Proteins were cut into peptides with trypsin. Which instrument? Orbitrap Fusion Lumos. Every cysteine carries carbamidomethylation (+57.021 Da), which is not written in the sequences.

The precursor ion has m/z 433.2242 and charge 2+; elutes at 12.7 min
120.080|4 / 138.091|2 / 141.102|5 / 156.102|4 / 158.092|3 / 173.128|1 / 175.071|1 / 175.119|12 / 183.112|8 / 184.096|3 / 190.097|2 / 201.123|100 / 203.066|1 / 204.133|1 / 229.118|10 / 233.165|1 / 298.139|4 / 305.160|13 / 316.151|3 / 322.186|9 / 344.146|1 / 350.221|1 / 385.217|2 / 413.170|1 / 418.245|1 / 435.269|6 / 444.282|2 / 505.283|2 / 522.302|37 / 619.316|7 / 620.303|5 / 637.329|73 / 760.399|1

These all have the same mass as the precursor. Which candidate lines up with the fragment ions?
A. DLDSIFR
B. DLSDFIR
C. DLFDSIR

Option A.

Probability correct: 99%
Assignments: 120.080 = immonium F, 158.092 = y1-17, 175.071 = int(DS-28), 175.119 = y1, 201.123 = a2, 203.066 = int(DS), 229.118 = b2, 305.160 = y2-17, 316.151 = a3, 322.186 = y2, 344.146 = b3, 413.170 = b4-18, 418.245 = y3-17, 435.269 = y3, 522.302 = y4, 619.316 = y5-18, 620.303 = y5-17, 637.329 = y5